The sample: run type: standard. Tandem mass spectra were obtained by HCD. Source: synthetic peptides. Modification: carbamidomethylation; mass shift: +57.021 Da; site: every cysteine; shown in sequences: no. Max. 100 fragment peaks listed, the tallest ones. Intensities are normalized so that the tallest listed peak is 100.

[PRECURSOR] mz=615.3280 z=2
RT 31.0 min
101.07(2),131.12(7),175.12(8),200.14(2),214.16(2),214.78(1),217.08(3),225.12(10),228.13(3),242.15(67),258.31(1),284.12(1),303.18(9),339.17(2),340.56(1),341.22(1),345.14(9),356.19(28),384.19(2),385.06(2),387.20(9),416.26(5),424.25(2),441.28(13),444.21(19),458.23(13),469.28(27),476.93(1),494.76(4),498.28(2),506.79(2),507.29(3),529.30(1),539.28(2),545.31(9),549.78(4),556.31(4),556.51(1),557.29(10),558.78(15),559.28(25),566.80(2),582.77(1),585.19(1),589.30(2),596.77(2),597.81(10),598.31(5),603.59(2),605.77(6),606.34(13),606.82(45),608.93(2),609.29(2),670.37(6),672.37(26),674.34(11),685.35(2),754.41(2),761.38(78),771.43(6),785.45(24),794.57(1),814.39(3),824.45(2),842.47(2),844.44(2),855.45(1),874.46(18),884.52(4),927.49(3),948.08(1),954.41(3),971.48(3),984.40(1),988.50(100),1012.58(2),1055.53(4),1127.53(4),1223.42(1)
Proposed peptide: LQNISEELQR
Estimated confidence: 0.99
Modifications: none | Calculated monoisotopic mass: 1228.6412 Da | Cleavages seen: 9 of 9 | Residues the ladder does not order: none
Peak assignments: 101.07 is immonium Q | 175.12 is y(1) | 200.14 is int(NI-CO) | 214.16 is a(2) | 217.08 is int(SE) | 225.12 is b(2)-NH3 | 228.13 is int(NI) | 242.15 is b(2) | 303.18 is y(2) | 339.17 is b(3)-NH3 | 356.19 is b(3) | 416.26 is y(3) | 441.28 is a(4) | 444.21 is int(NISE) | 469.28 is b(4) | 494.76 is y(8)++ | 539.28 is b(5)-NH3 | 545.31 is y(4) | 549.78 is y(9)-H2O++ | 556.31 is b(5) | 558.78 is y(9)++ | 606.82 is p-NH3++ | 674.34 is y(5) | 685.35 is b(6) | 761.38 is y(6) | 814.39 is b(7) | 874.46 is y(7) | 927.49 is b(8) | 971.48 is y(8)-NH3 | 988.50 is y(8) | 1055.53 is b(9)